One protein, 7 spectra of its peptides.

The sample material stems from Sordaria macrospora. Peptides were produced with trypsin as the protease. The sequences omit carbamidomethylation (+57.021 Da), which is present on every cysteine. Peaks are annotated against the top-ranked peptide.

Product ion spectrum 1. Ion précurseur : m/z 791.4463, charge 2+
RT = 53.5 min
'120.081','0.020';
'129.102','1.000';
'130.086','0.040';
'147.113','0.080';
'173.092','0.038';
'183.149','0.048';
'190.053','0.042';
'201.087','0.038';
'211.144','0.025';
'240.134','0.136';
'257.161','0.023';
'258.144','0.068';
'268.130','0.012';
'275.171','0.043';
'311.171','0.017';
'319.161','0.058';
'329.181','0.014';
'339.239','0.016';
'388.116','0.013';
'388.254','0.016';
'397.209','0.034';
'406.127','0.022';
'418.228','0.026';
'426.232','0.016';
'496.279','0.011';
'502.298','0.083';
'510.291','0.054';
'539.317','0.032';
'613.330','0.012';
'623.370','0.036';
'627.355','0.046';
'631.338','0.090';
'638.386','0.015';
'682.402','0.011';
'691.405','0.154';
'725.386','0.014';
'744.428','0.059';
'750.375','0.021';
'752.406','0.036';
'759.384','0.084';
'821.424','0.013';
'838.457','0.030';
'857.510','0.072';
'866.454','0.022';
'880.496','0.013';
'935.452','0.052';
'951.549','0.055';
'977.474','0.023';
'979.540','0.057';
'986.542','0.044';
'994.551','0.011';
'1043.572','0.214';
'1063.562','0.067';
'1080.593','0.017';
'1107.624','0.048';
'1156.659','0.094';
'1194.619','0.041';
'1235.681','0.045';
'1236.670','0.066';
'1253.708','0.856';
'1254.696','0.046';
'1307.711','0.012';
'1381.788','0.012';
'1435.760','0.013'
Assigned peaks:
  147.113 y1
  275.171 y2
  388.254 y3
  502.298 y4
  631.338 y5
  744.428 y6
  857.510 y7
  986.542 y8
  1043.572 y9
  1156.659 y10
  1253.708 y11
  627.355 y11(2+)
  1381.788 y12
  691.405 y12(2+)
  201.087 b2
  329.181 b3
  426.232 b4
  539.317 b5
  725.386 b7
  838.457 b8
  951.549 b9
  1080.593 b10
  1194.619 b11
  1307.711 b12
  1435.760 b13
  129.102 y1-H2O
  130.086 y1-NH3
  257.161 y2-H2O
  258.144 y2-NH3
  613.330 y5-H2O
  1235.681 y11-H2O
  1236.670 y11-NH3
  682.402 y12-H2O(2+)
  311.171 b3-H2O
  821.424 b8-NH3
  1063.562 b10-NH3
  173.092 a2
  183.149 int. PL-CO
  211.144 int. PL
  339.239 int. KPL
  397.209 int. PLGE
  510.291 int. PLGEL
  623.370 int. PLGELI
Suggested sequence: AEKPLGELIENLQK
P(correct): 99%
Lower-ranked matches: nothing close

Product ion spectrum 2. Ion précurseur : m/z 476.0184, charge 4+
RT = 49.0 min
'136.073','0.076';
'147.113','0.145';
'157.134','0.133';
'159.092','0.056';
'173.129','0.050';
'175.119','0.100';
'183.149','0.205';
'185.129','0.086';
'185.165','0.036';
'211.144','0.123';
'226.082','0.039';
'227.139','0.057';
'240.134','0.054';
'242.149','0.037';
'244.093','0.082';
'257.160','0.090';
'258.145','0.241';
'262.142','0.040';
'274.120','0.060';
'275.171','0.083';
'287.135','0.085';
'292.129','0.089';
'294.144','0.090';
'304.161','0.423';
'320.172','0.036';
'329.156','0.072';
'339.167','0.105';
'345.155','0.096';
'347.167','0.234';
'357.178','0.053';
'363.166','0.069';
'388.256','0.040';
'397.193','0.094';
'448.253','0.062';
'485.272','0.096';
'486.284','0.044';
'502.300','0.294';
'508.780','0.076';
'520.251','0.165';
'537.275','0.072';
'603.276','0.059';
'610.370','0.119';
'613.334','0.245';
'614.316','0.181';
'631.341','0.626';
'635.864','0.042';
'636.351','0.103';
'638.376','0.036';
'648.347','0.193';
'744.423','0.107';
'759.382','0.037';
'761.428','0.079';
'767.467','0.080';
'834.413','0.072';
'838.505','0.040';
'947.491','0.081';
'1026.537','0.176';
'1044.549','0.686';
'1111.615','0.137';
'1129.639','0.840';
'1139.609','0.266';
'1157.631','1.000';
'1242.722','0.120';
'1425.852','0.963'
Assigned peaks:
  147.113 y1
  275.171 y2
  388.256 y3
  502.300 y4
  631.341 y5
  744.423 y6
  320.172 b2
  520.251 b4
  648.347 b5
  1044.549 b9
  1157.631 b10
  635.864 b11(2+)
  257.160 y2-H2O
  258.145 y2-NH3
  485.272 y4-NH3
  613.334 y5-H2O
  614.316 y5-NH3
  1026.537 b9-H2O
  1129.639 a10
  183.149 int. PL-CO
  211.144 int. PL
  226.082 int. EN-H2O
  242.149 int. LQ
  244.093 int. EN
  339.167 int. IEN-H2O
  357.178 int. IEN
  136.073 imm Y
Suggested sequence: YRAEKPLGELIENLQK
P(correct): 99%
Lower-ranked matches: nothing close

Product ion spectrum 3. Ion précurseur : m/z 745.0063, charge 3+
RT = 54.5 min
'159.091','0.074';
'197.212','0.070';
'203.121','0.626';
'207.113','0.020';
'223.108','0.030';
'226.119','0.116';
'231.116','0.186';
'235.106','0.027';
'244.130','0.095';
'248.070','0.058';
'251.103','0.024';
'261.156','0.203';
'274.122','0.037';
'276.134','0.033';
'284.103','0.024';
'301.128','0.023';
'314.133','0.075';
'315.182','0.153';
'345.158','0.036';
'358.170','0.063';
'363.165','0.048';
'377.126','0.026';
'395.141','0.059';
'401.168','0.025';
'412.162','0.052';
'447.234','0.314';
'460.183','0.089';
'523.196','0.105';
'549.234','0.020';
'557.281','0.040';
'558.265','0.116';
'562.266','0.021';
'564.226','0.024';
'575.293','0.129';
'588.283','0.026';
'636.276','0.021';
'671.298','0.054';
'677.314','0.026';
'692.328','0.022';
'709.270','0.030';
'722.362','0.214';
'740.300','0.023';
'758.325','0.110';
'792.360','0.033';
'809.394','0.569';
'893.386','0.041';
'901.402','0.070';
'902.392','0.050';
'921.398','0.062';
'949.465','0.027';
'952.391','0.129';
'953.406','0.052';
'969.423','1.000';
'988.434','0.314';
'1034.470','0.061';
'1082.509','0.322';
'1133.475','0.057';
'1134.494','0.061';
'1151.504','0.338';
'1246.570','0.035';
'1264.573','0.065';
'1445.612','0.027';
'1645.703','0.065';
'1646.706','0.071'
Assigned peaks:
  261.156 y2
  447.234 y3
  575.293 y4
  722.362 y5
  809.394 y6
  969.423 y7
  1082.509 y8
  231.116 b2
  345.158 b3
  460.183 b4
  588.283 b5
  901.402 b8
  988.434 b9
  1151.504 b10
  244.130 y2-NH3
  557.281 y4-H2O
  558.265 y4-NH3
  792.360 y6-NH3
  952.391 y7-NH3
  1246.570 b11-H2O
  203.121 a2
  207.113 int. SF-CO
  223.108 int. SY-CO
  235.106 int. SF
  248.070 int. CS
  251.103 int. SY
  274.122 int. LC
  276.134 int. FQ
  301.128 int. WN
  314.133 int. PTD
  358.170 int. NDK
  363.165 int. SFQ
  377.126 int. CSF-H2O
  395.141 int. CSF
  401.168 int. PTDS
  523.196 int. CSFQ
  564.226 int. PTDSY
  677.314 int. PTDSYL
  159.091 imm W
Suggested sequence: MVNDKPTDSYLCSFQWNK
P(correct): 99%
Lower-ranked matches: nothing close

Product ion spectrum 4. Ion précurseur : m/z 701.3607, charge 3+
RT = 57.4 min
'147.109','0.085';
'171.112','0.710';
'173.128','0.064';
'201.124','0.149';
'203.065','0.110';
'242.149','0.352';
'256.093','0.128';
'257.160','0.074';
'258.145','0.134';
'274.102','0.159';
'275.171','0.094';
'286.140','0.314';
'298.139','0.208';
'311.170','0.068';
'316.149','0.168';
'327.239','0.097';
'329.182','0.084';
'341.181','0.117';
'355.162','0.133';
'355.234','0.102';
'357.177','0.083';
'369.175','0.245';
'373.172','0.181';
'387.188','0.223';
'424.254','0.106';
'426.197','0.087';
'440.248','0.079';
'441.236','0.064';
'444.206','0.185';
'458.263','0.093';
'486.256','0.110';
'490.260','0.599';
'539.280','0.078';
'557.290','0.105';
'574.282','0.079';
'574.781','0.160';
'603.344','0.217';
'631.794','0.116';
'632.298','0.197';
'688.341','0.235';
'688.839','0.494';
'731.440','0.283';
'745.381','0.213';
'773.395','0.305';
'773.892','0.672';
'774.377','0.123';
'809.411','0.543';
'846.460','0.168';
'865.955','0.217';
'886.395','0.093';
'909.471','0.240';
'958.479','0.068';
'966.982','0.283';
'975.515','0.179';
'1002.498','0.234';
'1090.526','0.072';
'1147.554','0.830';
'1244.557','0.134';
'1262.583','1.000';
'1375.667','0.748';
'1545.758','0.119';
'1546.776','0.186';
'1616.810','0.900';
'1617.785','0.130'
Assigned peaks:
  275.171 y2
  490.260 y4
  603.344 y5
  731.440 y6
  846.460 y7
  975.515 y8
  1090.526 y9
  1147.554 y10
  574.282 y10(2+)
  1262.583 y11
  631.794 y11(2+)
  1375.667 y12
  688.341 y12(2+)
  1545.758 y14
  773.395 y14(2+)
  1616.810 y15
  171.112 b2
  286.140 b3
  373.172 b4
  486.256 b5
  557.290 b6
  257.160 y2-H2O
  958.479 y8-NH3
  1244.557 y11-H2O
  355.162 b4-H2O
  539.280 b6-H2O
  258.145 a3
  458.263 a5
  173.128 int. SL-CO
  201.124 int. SL
  203.065 int. DS
  242.149 int. LAG
  256.093 int. ADS-H2O
  274.102 int. ADS
  298.139 int. DSL-H2O
  311.170 int. ISQ-H2O
  316.149 int. DSL
  329.182 int. ISQ
  355.234 int. LAGI
  387.188 int. ADSL
Suggested sequence: VADSLAGILDGDEDKISQQK
P(correct): 99%
Lower-ranked matches: nothing close

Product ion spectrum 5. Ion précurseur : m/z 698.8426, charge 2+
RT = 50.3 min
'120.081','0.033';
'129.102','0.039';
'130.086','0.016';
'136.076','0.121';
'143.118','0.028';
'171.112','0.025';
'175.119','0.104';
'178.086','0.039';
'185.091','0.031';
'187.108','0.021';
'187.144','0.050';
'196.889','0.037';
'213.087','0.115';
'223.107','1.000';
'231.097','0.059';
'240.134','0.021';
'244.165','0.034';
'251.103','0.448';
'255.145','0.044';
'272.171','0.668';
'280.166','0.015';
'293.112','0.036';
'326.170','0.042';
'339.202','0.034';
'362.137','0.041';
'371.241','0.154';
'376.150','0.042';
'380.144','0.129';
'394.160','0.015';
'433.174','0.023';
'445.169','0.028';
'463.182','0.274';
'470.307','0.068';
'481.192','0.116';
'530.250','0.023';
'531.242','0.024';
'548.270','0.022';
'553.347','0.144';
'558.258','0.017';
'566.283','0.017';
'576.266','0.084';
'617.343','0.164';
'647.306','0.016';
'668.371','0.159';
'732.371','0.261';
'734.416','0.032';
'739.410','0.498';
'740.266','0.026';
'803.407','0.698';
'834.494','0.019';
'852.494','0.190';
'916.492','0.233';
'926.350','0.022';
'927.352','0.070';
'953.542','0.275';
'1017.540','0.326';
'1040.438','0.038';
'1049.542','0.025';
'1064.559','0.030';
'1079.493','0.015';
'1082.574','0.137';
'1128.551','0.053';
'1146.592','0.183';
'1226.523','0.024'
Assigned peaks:
  175.119 y1
  272.171 y2
  371.241 y3
  470.307 y4
  617.343 y5
  732.371 y6
  803.407 y7
  916.492 y8
  1017.540 y9
  1146.592 y10
  251.103 b2
  380.144 b3
  481.192 b4
  255.145 y2-NH3
  553.347 y5-CH4SO
  668.371 y6-CH4SO
  739.410 y7-CH4SO
  852.494 y8-CH4SO
  953.542 y9-CH4SO
  362.137 b3-H2O
  463.182 b4-H2O
  576.266 b5-H2O
  647.306 b6-H2O
  223.107 a2
  213.087 int. ET-H2O
  231.097 int. ET
  293.112 int. YE
  376.150 int. YET-H2O
  394.160 int. YET
  433.174 int. ADM[Oxidation]V
  136.076 imm Y
Suggested sequence: SYETIADM[Oxidation]VVPR
P(correct): 99%
Lower-ranked matches: nothing close

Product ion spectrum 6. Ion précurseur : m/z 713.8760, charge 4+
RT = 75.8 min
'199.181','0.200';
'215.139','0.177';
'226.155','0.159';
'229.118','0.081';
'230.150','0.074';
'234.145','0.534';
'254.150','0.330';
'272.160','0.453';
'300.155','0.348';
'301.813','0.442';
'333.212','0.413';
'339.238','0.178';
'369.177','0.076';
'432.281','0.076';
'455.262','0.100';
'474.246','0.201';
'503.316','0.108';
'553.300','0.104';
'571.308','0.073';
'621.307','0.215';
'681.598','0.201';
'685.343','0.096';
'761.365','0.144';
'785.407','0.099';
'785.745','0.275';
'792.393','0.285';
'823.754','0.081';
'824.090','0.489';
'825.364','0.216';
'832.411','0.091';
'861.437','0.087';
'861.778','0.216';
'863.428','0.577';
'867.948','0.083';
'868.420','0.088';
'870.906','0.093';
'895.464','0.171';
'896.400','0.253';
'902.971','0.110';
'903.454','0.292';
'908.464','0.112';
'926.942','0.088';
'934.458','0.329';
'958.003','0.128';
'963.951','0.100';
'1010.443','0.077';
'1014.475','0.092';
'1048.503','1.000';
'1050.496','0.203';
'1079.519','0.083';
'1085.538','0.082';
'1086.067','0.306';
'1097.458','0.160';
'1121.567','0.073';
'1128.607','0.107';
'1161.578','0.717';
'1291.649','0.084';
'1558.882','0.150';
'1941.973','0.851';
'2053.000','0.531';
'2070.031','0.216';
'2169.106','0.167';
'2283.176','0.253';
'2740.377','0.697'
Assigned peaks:
  234.145 y2
  333.212 y3
  432.281 y4
  503.316 y5
  792.393 y7
  863.428 y8
  934.458 y9
  1048.503 y10
  1161.578 y11
  902.971 y17(2+)
  1941.973 y18
  2070.031 y19
  2169.106 y20
  272.160 b3
  571.308 b6
  2053.000 y19-NH3
  254.150 b3-H2O
  553.300 b6-H2O
  215.139 int. TL
  229.118 int. LD
  230.150 int. TK
  300.155 int. LDA
Suggested sequence: IGTLDALVQHADDLTKLNAACEAVVSK
P(correct): 99%
Lower-ranked matches: nothing close

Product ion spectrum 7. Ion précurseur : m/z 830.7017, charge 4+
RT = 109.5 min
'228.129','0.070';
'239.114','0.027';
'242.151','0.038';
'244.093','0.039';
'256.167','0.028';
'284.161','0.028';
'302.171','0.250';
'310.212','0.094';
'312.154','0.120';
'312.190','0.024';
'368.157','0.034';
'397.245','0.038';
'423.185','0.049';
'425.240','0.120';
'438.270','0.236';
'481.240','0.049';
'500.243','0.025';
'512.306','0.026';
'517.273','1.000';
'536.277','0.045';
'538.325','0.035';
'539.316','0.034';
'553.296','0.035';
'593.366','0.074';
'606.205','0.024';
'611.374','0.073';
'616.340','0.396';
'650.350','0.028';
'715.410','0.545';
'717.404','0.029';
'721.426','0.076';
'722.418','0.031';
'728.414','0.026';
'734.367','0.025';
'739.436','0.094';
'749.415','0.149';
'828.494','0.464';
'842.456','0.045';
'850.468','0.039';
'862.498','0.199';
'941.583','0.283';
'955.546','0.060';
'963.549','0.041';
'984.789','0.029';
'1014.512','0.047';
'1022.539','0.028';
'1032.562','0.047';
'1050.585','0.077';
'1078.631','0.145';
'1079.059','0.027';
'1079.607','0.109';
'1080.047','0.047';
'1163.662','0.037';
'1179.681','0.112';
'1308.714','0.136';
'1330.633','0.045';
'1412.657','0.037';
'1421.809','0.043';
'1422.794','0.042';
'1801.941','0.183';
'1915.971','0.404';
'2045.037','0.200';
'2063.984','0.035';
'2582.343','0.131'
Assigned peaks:
  517.273 y5
  616.340 y6
  715.410 y7
  828.494 y8
  941.583 y9
  1078.631 y10
  1179.681 y11
  1308.714 y12
  1421.809 y13
  1915.971 y17
  1079.059 y19(2+)
  302.171 b3
  512.306 b5
  611.374 b6
  739.436 b7
  1050.585 b10
  1163.662 b11
  500.243 y5-NH3
  284.161 b3-H2O
  593.366 b6-H2O
  721.426 b7-H2O
  1032.562 b10-H2O
  239.114 int. TH
  242.151 int. IQ
  244.093 int. QD
  310.212 int. PIV
  312.154 int. PDV
  312.190 int. LTP
  368.157 int. ETH
  425.240 int. PDVL
  438.270 int. PIVQ
  481.240 int. LETH
  538.325 int. PDVLI
  650.350 int. PIVQPD
Suggested sequence: SLTPIVQPDVLIQDSEYLETHLIVVPSSAR
P(correct): 99%
Lower-ranked matches: nothing close

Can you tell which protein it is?
V-type proton ATPase subunit C (SMACR_08457, A0A8S8ZI23).

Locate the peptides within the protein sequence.
IGTLDALVQHADDLTKLNAACEAVVSK (46-72), VADSLAGILDGDEDKISQQK (73-92), MVNDKPTDSYLCSFQWNK (93-110), YRAEKPLGELIENLQK (113-128), AEKPLGELIENLQK (115-128), SLTPIVQPDVLIQDSEYLETHLIVVPSSAR (166-195), SYETIADMVVPR (201-212).

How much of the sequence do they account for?
123 of 391 amino acid residues (31%).